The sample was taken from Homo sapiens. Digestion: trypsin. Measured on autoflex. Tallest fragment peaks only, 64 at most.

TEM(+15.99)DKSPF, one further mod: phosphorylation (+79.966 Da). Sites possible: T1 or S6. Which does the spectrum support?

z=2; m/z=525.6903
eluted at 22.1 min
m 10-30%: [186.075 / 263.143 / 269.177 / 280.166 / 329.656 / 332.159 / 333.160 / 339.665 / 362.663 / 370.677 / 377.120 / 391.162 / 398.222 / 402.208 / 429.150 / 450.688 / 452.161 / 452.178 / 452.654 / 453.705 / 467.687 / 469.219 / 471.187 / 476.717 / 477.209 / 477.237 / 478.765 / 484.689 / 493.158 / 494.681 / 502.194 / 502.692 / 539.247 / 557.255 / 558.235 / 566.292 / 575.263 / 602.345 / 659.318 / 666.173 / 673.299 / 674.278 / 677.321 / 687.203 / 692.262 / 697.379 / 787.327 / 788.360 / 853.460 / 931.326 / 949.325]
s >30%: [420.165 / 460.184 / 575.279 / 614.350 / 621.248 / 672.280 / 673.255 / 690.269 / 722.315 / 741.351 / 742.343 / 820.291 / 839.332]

Fits S6, not T1: b5 at 621.248, y5 at 673.255 and y6 at 820.291. Localized to S6: TEM(+15.99)DKS(+79.97)PF.

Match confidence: near certain
Assigned peaks: y2 = 263.14, y3-H3PO4 = 332.16, int. M(+15.99)DK = 391.16, precursor-H3PO4 2+ = 476.72, b4 = 493.16, b5-CH4SO = 557.26, y4 = 558.24, y5-H3PO4 = 575.28, b5 = 621.25, y5 = 673.26, b6-H3PO4 = 690.27, y6-H3PO4 = 722.32, b7-H3PO4 = 787.33, y6 = 820.29, y7-H2O = 931.33, y7 = 949.33